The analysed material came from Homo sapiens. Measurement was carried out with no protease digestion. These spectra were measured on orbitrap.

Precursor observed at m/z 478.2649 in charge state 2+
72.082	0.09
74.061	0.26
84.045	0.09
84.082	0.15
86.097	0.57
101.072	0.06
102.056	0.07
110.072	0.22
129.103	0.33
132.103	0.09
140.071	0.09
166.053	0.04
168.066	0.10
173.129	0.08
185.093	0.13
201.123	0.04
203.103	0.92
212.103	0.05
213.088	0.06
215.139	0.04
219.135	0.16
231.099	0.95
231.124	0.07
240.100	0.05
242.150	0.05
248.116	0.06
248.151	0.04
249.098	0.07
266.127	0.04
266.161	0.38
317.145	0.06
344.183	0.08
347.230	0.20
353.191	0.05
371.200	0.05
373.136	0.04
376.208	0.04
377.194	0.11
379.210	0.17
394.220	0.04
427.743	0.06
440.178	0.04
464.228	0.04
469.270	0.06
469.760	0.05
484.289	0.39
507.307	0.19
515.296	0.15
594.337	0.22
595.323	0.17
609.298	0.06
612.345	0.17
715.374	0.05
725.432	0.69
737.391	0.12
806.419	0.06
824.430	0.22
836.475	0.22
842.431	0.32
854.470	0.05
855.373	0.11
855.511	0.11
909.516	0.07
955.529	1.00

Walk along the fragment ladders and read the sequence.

Converting the precursor at m/z 478.2649 (2+) to neutral mass gives 954.515 Da.

y series from the C-terminal end, starting value H2O + H+ (19.018):
y1 132.103: +113.085 = L/I
y2 219.135: +87.032 = S
y3 347.230: +128.095 = K
y4 484.289: +137.059 = H
y5 612.345: +128.056 = Q
y6 725.432: +113.087 = L/I
y7 854.470: +129.038 = E
Gap between the last y ion and the whole peptide (MH+): 101.05 = T

b ladder, starting at 1.007 for a proton, read from the N-terminus:
b2 231.099: +230.092 = a gap, perhaps E + T, or M + V
b3 344.183: +113.084 = L/I
b5 609.298: +265.115 = a gap, perhaps H + Q
b6 737.391: +128.093 = K
b7 824.430: +87.039 = S
Going from the last b ion to the whole peptide (MH+ minus water): 113.08 = L/I

Peptide match TEIQHKSI; calc. mass 954.513 Da. Telling L from I takes more than these masses.

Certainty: 0.99
Peak assignments: y1 132.103 | y2 219.135 | y3 347.230 | y4 484.289 | y5 612.345 | y6 725.432 | y7 854.470 | y7++ 427.743 | b2 231.099 | b3 344.183 | b5 609.298 | b6 737.391 | b7 824.430 | y2-H2O 201.123 | y5-H2O 594.337 | y5-NH3 595.323 | y7-H2O 836.475 | b2-H2O 213.088 | b7-H2O 806.419 | a1 74.061 | a2 203.103 | precursor 955.529 | int(IQ) 242.150 | int(QH) 266.127 | int(HK) 266.161 | int(IQH) 379.210 | int(QHK) 394.220 | int(IQHK) 507.307 | Imm-E-H2O 84.045 | Imm-K-NH3 84.082 | Imm-L/I 86.097 | Imm-Q 101.072 | Imm-E 102.056 | Imm-H 110.072